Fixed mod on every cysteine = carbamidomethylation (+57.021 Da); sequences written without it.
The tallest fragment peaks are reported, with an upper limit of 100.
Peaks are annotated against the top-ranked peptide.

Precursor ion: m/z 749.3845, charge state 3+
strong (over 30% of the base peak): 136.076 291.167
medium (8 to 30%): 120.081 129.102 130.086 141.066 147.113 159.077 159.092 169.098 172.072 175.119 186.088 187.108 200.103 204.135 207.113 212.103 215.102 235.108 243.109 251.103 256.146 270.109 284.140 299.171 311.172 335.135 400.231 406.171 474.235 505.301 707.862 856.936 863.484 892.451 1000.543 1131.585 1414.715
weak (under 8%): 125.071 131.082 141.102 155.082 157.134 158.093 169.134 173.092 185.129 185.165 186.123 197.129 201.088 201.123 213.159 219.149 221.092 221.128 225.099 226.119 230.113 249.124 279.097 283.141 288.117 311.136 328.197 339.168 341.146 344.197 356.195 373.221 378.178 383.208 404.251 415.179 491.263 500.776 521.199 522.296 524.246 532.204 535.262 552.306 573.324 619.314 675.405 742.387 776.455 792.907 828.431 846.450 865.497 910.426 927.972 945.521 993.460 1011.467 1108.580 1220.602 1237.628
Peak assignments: 147.113 = y1, 204.135 = y2, 291.167 = y3, 404.251 = y4, 505.301 = y5, 675.405 = y7, 776.455 = y8, 863.484 = y9, 1000.543 = y10, 500.776 = y10^2+, 1131.585 = y11, 1414.715 = y13, 707.862 = y13^2+, 215.102 = b2, 129.102 = y1-H2O, 130.086 = y1-NH3, 186.123 = y2-H2O, 846.450 = y9-NH3, 532.204 = b5-NH3, 187.108 = a2, 243.109 = int. GNA, 299.171 = int. NAI, 335.135 = int. YGN, 356.195 = int. GNAI, 383.208 = int. VPW, 406.171 = int. YGNA, 415.179 = int. PWM, 136.076 = immonium Y, 159.092 = immonium W
Peptide candidates:
1. VDYGNAIVPWMHSTGITISGK 0.99
Precursor mass error: +5.1 ppm
Matched intensity: 42%
Backbone bonds with an ion: 12 of 20
Source protein: TldD/PmbA family protein (TDE_1292, Q73N63)
Position in protein: 415-435
Observed mass: 2245.132 Da
Residues the ladder does not order: V1-D2, Y3-V8, P9-W10, G15-I16

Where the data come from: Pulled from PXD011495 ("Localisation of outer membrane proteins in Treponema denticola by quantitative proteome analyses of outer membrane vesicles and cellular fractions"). Source organism: Treponema denticola ATCC 35405. Sample details: strain: ATCC 35405. Digestion protease: trypsin. Instrument: Q Exactive (fragmentation by HCD).